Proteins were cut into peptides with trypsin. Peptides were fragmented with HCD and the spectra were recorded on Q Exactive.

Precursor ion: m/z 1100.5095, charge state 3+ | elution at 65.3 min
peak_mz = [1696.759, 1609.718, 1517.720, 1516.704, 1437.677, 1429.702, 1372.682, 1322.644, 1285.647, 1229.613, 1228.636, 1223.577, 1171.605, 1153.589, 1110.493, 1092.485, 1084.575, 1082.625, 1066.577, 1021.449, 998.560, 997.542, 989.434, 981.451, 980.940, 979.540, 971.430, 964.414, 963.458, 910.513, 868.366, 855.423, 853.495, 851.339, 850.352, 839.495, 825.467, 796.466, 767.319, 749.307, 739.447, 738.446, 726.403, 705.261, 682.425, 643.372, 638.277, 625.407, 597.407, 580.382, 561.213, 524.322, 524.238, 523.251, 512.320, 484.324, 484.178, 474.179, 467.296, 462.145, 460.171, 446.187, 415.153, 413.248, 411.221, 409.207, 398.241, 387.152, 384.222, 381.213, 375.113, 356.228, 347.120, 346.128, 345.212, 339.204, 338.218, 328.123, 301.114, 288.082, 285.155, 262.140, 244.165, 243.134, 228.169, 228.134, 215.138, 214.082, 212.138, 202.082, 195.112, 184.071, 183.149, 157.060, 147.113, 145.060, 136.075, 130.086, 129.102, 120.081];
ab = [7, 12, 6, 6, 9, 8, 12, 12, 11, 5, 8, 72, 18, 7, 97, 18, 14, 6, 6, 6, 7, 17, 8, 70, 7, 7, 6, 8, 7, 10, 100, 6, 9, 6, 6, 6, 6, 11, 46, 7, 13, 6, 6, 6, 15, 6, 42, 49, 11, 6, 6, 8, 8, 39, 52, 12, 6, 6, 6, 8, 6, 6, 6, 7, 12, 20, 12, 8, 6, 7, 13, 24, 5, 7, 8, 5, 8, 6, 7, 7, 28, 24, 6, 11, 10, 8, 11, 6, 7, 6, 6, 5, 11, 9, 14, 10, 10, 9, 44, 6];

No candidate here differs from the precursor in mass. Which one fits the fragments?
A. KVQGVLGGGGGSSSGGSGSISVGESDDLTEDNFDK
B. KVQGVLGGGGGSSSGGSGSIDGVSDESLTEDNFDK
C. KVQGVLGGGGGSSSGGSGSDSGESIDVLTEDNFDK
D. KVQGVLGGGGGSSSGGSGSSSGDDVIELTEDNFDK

Answer: D

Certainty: 0.99
Labelled peaks:
ion	m/z
y7	868.366
y9	1110.493
y10	1223.577
y8	981.451
b5	512.320
b6	625.407
y6	767.319
y1-H2O	129.102
y5	638.277
y4	523.251
int(VQG)	285.155
b3	356.228
y2	262.140
y3	409.207
b14	1171.605
y9-H2O	1092.485
b12	997.542
b7	682.425
y1	147.113
b13	1084.575
b8	739.447
int(SGDD)	375.113
a5	484.324
int(QGVL)	398.241
b17	1372.682
y14	1609.718
y11	1322.644
int(IE)	243.134
b16	1285.647
int(LT)	215.138
b9	796.466
a6	597.407
int(GS)	145.060
b11	910.513
b2	228.169
y12	1437.677
y1-NH3	130.086
b10	853.495
b18	1429.702
b15	1228.636
y18 2+	964.414
b3-H2O	338.218
int(GDDV)	387.152
b24 2+	989.434
int(VQ)	228.134
int(GDD)	288.082
y15	1696.759
y6-H2O	749.307
b14-H2O	1153.589
b4	413.248
b12-H2O	979.540
immonium F	120.081
y7-H2O	850.352
int(VQGV)	384.222
y7-NH3	851.339
int(GGS)	202.082
b3-NH3	339.204
int(SSGD)	347.120
int(GGS-H2O)	184.071